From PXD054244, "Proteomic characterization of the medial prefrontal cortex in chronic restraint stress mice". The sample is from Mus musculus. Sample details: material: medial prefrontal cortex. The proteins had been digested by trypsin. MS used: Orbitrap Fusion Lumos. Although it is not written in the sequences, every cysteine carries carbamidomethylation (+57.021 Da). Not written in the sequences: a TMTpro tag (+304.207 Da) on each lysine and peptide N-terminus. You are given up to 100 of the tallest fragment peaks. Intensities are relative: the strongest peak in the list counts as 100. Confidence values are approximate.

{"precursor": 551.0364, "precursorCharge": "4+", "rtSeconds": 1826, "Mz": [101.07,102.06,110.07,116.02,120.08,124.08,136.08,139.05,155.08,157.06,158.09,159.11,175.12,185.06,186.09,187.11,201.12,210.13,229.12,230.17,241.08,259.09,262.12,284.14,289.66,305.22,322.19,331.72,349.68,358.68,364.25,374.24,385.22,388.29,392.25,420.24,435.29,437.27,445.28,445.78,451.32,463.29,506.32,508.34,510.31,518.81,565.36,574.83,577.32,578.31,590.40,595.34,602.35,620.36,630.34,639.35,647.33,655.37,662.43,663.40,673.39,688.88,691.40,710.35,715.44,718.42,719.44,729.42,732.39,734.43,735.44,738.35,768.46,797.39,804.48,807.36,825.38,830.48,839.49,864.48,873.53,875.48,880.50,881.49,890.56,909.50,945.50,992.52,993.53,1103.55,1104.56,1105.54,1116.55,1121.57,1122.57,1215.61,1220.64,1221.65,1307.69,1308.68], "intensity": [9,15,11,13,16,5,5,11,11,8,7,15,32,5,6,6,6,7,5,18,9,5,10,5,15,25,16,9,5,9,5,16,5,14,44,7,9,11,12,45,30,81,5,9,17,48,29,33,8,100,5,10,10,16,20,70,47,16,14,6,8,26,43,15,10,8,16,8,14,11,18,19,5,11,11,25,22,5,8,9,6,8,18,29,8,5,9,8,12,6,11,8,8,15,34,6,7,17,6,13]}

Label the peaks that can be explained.
imm(E) = 102.06; y1-NH3 = 158.09; y1 = 175.12; whole tag = 305.22; a1 = 364.25; b1 = 392.25; a2 = 435.29; y4-NH3^2 = 437.27; b2-H2O = 445.28; y4^2 = 445.78; b2 = 463.29; y5^2 = 510.31; y6^2 = 574.83; b3 = 578.31; y2-NH3 = 590.40; y7-H2O^2 = 630.34; y7^2 = 639.35; y8^2 = 688.88; a4 = 710.35; y9^2 = 732.39; b4 = 738.35; a5 = 797.39; b5-H2O = 807.36; b5 = 825.38; y4-NH3 = 873.53; y4 = 890.56

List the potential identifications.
{"SADCSVEEEPWKR": 0.99}

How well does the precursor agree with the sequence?
Calculated m/z: 551.0343; error: +3.9 ppm.

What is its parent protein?
Excitatory amino acid transporter 2 (Slc1a2, P43006), residues 558 to 570.

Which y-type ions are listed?
y1, y4, y5, y6, y7, y8 and y9.

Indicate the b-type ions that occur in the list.
b1, b2, b3, b4 and b5.